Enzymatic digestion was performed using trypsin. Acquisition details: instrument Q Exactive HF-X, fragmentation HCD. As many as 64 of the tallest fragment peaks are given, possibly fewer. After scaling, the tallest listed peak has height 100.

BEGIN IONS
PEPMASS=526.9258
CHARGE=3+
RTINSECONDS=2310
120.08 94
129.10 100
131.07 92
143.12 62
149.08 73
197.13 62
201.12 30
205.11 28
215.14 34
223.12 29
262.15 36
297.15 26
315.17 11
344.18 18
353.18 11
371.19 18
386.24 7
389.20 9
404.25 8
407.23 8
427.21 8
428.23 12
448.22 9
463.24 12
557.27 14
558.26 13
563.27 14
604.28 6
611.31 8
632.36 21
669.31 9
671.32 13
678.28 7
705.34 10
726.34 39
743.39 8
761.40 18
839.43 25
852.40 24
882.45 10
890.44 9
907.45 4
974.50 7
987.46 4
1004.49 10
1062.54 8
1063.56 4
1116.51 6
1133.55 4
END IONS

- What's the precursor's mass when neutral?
  A neutral mass of 1577.756 Da follows from (m/z − 1.00728) × 3.

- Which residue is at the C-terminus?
  K (lysine).

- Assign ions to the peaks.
  y1-H2O (129.10) | immonium F (120.08) | y5 (632.36) | y6 (761.40) | b5-H2O (557.27) | b6-H2O (671.32) | b4-H2O (428.23) | y8 (1004.49) | y11^2 (669.31) | y7 (890.44) | y3 (404.25) | y6-H2O (743.39) | y3-H2O (386.24) | y9-NH3 (1116.51) | y8-NH3 (987.46)

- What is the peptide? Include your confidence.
  1. QIGFENEEDIEKK (prob. 0.99)

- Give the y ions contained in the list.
  y3, y5, y6, y7, y8 and y11.